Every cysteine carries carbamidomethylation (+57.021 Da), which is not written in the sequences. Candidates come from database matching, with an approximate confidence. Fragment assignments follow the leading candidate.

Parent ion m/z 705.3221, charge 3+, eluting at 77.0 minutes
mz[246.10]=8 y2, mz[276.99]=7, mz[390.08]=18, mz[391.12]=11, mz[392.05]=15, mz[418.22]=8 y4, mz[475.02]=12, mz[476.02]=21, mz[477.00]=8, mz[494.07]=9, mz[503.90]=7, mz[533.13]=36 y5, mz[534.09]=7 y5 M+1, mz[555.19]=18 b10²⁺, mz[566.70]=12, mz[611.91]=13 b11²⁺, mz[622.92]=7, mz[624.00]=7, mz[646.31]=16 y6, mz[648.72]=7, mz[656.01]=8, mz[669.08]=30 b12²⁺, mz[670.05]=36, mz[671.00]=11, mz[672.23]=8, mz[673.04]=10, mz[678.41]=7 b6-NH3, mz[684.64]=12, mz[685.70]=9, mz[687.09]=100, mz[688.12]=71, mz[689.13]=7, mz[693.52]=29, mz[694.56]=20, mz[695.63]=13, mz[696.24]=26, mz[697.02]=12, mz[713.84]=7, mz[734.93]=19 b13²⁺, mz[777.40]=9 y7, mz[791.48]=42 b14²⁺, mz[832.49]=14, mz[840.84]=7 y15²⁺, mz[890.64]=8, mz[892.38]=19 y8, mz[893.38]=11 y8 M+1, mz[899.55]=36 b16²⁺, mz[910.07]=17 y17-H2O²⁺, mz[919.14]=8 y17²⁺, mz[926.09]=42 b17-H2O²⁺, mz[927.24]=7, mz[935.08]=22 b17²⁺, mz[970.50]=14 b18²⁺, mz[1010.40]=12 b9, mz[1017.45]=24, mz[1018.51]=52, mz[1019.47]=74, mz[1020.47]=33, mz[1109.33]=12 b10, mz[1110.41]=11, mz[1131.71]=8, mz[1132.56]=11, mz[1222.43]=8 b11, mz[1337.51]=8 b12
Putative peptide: NYGVTCDAEVLDMLDTAAR - 0.90
Elemental formula: C87H140N24O33S2; Precursor mass error: -0.5 ppm; Bond coverage: 12 of 18; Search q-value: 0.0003; Stretches of unproven order: N1-Y2, G3-V4, T5-E9

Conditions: Digestion: trypsin. Fragmentation used: CID. MS2 resolution: low (0.5 m/z tolerance).